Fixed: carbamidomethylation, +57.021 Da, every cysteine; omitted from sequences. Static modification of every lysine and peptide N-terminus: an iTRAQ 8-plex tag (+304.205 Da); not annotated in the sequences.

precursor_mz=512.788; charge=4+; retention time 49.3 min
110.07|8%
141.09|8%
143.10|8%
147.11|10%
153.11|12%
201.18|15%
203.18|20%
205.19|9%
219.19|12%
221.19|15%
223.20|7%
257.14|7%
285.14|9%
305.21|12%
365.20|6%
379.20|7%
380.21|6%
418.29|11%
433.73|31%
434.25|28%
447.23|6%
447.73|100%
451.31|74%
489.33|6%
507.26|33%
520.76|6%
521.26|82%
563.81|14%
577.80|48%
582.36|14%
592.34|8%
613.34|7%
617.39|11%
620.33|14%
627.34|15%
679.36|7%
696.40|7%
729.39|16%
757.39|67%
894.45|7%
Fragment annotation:
* 451.31 = y1
* 582.36 = y2
* 696.40 = y3
* 620.33 = b2
* 757.39 = b3
* 379.20 = b3^2
* 894.45 = b4
* 447.73 = b4^2
* 521.26 = b5^2
* 577.80 = b6^2
* 627.34 = b7^2
* 592.34 = a2
* 729.39 = a3
* 257.14 = internal HF-CO
* 285.14 = internal HF
* 110.07 = H immonium
Top hit: EWHHFLVVNMK, high
Cleavages seen: 9 of 10
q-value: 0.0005
Source protein: Phosphatidylethanolamine-binding protein 1 (PEBP1, A0A8D1IYQ4)
Location: 83-93
Organism: Sus scrofa
Precursor neutral mass: 2047.123 Da
Order taken from the database: E1-W2

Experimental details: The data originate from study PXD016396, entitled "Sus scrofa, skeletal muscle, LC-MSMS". Organism of origin: Sus scrofa domesticus. Sample details: run type: fraction series; strain: Duroc x Landrace x Large White crossbred; material: longissimus dorsi skeletal muscle; multiplexed diets: control (1.31% lysine), lysine deficiency (0.83% lysine), lysine rescue, pooled reference; fraction: 10. Enzymatic digestion was performed using trypsin. Data were collected with HCD fragmentation on Orbitrap Fusion.